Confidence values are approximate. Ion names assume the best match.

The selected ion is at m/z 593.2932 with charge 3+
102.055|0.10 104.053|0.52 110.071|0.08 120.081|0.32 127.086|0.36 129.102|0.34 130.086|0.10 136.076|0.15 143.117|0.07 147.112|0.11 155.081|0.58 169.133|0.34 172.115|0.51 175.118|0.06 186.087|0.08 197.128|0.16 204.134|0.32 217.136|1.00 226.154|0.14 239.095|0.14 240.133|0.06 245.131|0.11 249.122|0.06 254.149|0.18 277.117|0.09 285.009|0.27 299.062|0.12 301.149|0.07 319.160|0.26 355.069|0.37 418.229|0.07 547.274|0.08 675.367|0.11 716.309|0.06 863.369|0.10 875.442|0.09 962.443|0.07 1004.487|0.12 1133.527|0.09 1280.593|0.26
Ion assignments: y1 147.11; y2 204.13; y3 319.16; y4 418.23; y5 547.27; y6 675.37; y8 875.44; y9 1004.49; y10 1133.53; y11 1280.59; b2 245.13; y1-H2O 129.10; y1-NH3 130.09; y3-H2O 301.15; a2 217.14; internal-GP-CO 127.09; internal-GP 155.08; internal-PV-CO 169.13; internal-PV 197.13; internal-FE-CO 249.12; internal-GPV 254.15; internal-FE 277.12; imm(E) 102.06; imm(M) 104.05; imm(F) 120.08
First choice: MLGPVFEEAEKEVN(+0.98)GK (prob. 99%)
Modified residues: deamidation on N14; Formula: C78H124N18O27S; Precursor error: -1.5 ppm; Protein match: Thioredoxin (HMPREF9195_01176, A0AA87NT29); Precursor neutral mass: 1776.858 Da; Order taken from the database: M1-L2, G3-V5, A9-E10

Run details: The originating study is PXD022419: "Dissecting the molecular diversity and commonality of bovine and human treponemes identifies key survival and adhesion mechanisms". Conditions of this sample: material: cell pellet. The digest was prepared with trypsin. Spectra were acquired on Q Exactive.